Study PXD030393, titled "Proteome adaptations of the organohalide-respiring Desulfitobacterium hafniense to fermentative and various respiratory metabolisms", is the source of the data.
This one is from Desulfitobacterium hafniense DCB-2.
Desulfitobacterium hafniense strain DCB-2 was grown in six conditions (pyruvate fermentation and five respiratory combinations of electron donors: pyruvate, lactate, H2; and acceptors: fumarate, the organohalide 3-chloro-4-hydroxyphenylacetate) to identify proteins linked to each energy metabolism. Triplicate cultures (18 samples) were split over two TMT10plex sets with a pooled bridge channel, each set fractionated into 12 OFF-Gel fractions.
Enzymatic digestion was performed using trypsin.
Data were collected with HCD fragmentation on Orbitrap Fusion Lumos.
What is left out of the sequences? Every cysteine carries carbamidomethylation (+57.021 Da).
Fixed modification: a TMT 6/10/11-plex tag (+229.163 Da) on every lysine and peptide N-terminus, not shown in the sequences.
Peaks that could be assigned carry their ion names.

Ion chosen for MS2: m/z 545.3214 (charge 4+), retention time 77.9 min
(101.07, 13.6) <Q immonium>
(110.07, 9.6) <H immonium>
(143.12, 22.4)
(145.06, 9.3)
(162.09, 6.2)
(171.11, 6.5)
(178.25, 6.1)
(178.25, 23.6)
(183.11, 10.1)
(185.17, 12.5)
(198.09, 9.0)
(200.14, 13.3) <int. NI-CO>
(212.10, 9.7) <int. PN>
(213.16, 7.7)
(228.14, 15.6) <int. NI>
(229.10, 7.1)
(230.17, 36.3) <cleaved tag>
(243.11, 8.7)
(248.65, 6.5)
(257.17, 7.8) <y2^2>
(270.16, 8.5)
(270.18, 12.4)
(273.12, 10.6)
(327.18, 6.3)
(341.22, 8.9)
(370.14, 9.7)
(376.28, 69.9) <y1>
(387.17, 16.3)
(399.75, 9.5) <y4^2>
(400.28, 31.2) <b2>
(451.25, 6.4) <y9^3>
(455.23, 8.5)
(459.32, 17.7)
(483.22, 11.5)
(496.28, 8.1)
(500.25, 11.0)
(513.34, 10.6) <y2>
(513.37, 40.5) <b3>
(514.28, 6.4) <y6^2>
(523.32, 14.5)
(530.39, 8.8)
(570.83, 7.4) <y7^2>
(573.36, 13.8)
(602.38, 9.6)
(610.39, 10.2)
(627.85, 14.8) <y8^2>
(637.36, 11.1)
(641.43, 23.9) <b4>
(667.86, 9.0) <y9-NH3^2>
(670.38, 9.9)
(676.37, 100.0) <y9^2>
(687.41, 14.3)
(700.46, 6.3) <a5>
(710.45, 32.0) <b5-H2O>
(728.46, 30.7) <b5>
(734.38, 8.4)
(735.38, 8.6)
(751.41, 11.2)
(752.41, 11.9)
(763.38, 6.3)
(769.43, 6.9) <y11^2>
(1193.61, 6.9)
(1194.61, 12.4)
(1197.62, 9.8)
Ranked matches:
1. GLLQSVPNINDREHK (confidence 99%)
Formula: C89[13C]8H162N26[15N]2O28 | Calculated monoisotopic mass: 2177.2322 Da | Precursor error: +11.1 ppm | Bonds covered: 11 of 14 | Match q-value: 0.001 | Protein's organism: Desulfitobacterium hafniense | Precursor neutral mass: 2177.256 Da | Stretches of unproven order: G1-L2, N10-D11, R12-E13